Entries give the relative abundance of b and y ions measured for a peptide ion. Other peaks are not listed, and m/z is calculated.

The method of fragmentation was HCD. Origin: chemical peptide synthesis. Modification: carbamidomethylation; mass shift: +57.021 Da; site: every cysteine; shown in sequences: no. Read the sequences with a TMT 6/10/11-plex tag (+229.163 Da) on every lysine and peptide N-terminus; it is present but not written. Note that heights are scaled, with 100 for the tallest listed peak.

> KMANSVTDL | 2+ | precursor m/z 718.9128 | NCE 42
1089.649 (1) = b6
990.581 (8) = b5
903.549 (13) = b4
789.506 (4) = b3
718.469 (7) = b2
653.365 (16) = b8(2+)
595.852 (6) = b7(2+)
587.428 (15) = b1
545.328 (16) = b6(2+)
495.794 (100) = b5(2+)
452.278 (97) = b4(2+)
348.177 (2) = y3
247.129 (10) = y2
132.102 (6) = y1

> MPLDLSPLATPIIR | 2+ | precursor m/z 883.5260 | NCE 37
1405.841 (69) = y13
1308.789 (5) = y12
1268.712 (4) = b10
1195.704 (12) = y11
1167.665 (5) = b9
1096.627 (4) = b8
1080.678 (51) = y10
967.594 (19) = y9
886.491 (20) = b6
880.561 (31) = y8
799.459 (11) = b5
783.509 (2) = y7
686.374 (48) = b4
670.425 (5) = y6
599.388 (5) = y5
571.348 (6) = b3
498.340 (13) = y4
458.263 (5) = b2
361.211 (100) = b1
288.203 (3) = y2
175.119 (22) = y1

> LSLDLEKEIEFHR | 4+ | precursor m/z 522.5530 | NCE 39
900.524 (3) = b6
830.416 (10) = y6
772.917 (4) = y10(2+)
771.481 (14) = b5
715.404 (10) = y9(2+)
701.373 (12) = y5
693.916 (18) = b8(2+)
658.862 (15) = y8(2+)
658.397 (100) = b4
629.395 (19) = b7(2+)
594.340 (25) = y7(2+)
588.289 (32) = y4
543.370 (24) = b3
459.246 (23) = y3
430.286 (42) = b2
343.254 (21) = b1
312.178 (8) = y2
230.127 (3) = y3(2+)
175.119 (40) = y1
156.593 (2) = y2(2+)

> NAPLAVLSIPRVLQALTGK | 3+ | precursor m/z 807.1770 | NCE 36
1038.659 (20) = y18(2+)
1003.140 (100) = y17(2+)
995.609 (10) = b8
898.072 (10) = y15(2+)
862.553 (10) = y14(2+)
813.019 (10) = y13(2+)
795.493 (20) = b6
718.466 (10) = y5
696.424 (20) = b5
656.419 (10) = y10(2+)
647.429 (10) = y4
534.345 (10) = y3
433.297 (10) = y2
415.250 (60) = b2
344.213 (40) = b1

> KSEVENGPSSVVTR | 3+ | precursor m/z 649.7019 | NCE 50
1360.670 (3) = y13
1273.638 (2) = y12
1202.678 (4) = b7
1145.657 (8) = b6
1144.596 (6) = y11
1045.527 (9) = y10
1031.614 (7) = b5
916.485 (16) = y9
902.571 (6) = b4
803.503 (21) = b3
802.442 (23) = y8
745.420 (22) = y7
693.885 (2) = b9(2+)
674.460 (6) = b2
650.369 (6) = b8(2+)
648.367 (31) = y6
601.843 (38) = b7(2+)
587.428 (15) = b1
573.332 (33) = b6(2+)
561.336 (17) = y5
516.310 (43) = b5(2+)
474.303 (11) = y4
451.789 (24) = b4(2+)
402.255 (100) = b3(2+)
375.235 (16) = y3
373.214 (2) = y7(2+)
337.734 (14) = b2(2+)
294.218 (10) = b1(2+)
276.167 (17) = y2
175.119 (84) = y1

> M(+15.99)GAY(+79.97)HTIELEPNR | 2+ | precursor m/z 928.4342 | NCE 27
1479.663 (19) = y12
1470.654 (36) = b10
1351.604 (5) = y10
1341.611 (11) = b9
1228.527 (12) = b8
1108.575 (8) = y9
1099.484 (8) = b7
986.400 (6) = b6
971.516 (11) = y8
757.384 (22) = y6
748.294 (5) = b4
740.335 (6) = y12(2+)
735.831 (9) = b10(2+)
628.341 (35) = y5
515.257 (28) = y4
505.264 (6) = b3
434.227 (6) = b2
386.215 (100) = y3
377.206 (40) = b1
175.119 (15) = y1

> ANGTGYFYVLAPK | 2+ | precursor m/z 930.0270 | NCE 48
1202.604 (4) = b9
1103.536 (18) = b8
940.473 (40) = b7
793.404 (72) = b6
657.450 (4) = y4
630.341 (76) = b5
573.319 (33) = b4
544.366 (13) = y3
473.328 (100) = y2
472.272 (29) = b3
415.250 (45) = b2
376.276 (58) = y1
301.207 (61) = b1

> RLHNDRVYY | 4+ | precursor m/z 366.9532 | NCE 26
715.341 (2) = y5
600.314 (1) = y4
560.831 (4) = b7(2+)
511.296 (4) = b6(2+)
433.246 (12) = b5(2+)
428.577 (37) = b8(3+)
375.732 (2) = b4(2+)
374.223 (32) = b7(3+)
345.145 (3) = y2
341.200 (100) = b6(3+)
318.711 (6) = b3(2+)
289.166 (1) = b5(3+)
182.081 (16) = y1

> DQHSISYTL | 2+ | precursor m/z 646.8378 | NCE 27
1060.526 (8) = b7
948.479 (2) = y8
897.463 (20) = b6
810.431 (35) = b5
697.347 (20) = b4
610.315 (23) = b3
581.291 (67) = b8(2+)
530.767 (35) = b7(2+)
483.245 (5) = y4
473.256 (5) = b2
449.235 (100) = b6(2+)
405.719 (46) = b5(2+)
396.213 (9) = y3
349.177 (59) = b4(2+)
345.197 (14) = b1
233.150 (42) = y2
132.102 (2) = y1

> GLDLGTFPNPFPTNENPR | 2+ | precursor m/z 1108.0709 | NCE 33
1700.839 (6) = y15
1587.755 (5) = y14
1530.734 (2) = y13
1429.686 (6) = y12
1388.741 (7) = b11
1282.617 (31) = y11
1241.673 (1) = b10
1185.565 (4) = y10
1144.620 (17) = b9
1071.522 (21) = y9
1030.577 (4) = b8
974.469 (3) = y8
933.524 (37) = b7
827.401 (30) = y7
786.456 (28) = b6
730.348 (3) = y6
685.408 (15) = b5
641.812 (1) = y11(2+)
629.300 (3) = y5
628.387 (21) = b4
515.303 (100) = b3
400.276 (15) = b2
386.215 (17) = y3
287.192 (12) = b1
272.172 (19) = y2
175.119 (5) = y1

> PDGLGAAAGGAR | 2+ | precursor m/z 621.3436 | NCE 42
996.531 (8) = b10
939.510 (5) = b9
915.464 (9) = y11
882.488 (8) = b8
811.451 (24) = b7
800.437 (100) = y10
743.416 (6) = y9
740.414 (35) = b6
669.377 (25) = b5
630.332 (18) = y8
612.355 (16) = b4
573.310 (6) = y7
502.273 (9) = y6
499.271 (17) = b3
458.236 (1) = y11(2+)
442.250 (68) = b2
431.236 (9) = y5
360.199 (9) = y4
327.223 (1) = b1
303.178 (5) = y3
246.156 (5) = y2
175.119 (62) = y1